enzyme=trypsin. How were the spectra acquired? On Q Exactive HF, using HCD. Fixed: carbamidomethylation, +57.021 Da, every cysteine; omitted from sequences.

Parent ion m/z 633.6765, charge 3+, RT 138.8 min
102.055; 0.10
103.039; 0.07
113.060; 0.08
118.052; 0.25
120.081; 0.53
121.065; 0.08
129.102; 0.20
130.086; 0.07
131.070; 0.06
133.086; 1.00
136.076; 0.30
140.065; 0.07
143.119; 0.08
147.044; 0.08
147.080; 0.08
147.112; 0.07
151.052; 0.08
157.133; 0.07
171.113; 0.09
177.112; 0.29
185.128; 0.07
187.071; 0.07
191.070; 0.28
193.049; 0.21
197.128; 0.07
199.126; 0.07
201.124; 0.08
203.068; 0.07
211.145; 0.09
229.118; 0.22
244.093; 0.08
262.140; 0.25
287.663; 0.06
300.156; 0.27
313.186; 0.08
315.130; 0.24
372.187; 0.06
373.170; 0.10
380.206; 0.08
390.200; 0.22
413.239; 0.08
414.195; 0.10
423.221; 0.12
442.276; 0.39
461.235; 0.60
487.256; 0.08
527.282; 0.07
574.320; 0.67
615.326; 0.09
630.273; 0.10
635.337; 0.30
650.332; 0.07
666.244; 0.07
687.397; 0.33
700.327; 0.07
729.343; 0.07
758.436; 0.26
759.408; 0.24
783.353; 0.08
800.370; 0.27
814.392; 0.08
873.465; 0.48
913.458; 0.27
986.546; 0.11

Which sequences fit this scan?
VADQISDAILDAILAQDK - confident

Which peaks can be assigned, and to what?
mz,ion
574.320,y5
461.235,y4
873.465,y8
687.397,y6
913.458,b9
800.370,b8
300.156,internal DAI
758.436,y7
262.140,y2
315.130,internal ADQ
390.200,y3
129.102,y1-H2O
986.546,y9
373.170,y3-NH3
414.195,b4
171.113,b2
413.239,internal DAIL
783.353,b8-NH3
143.119,a2
313.186,internal LAQ
729.343,b7
130.086,y1-NH3
527.282,b5
147.112,y1
372.187,y3-H2O
287.663,y5 2+

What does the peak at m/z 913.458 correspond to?
m/z 913.458 is identified as b9, representing the first 9 residues (VADQISDAI), charge 1+.

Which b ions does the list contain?
b2, b4, b5, b7, b8 and b9.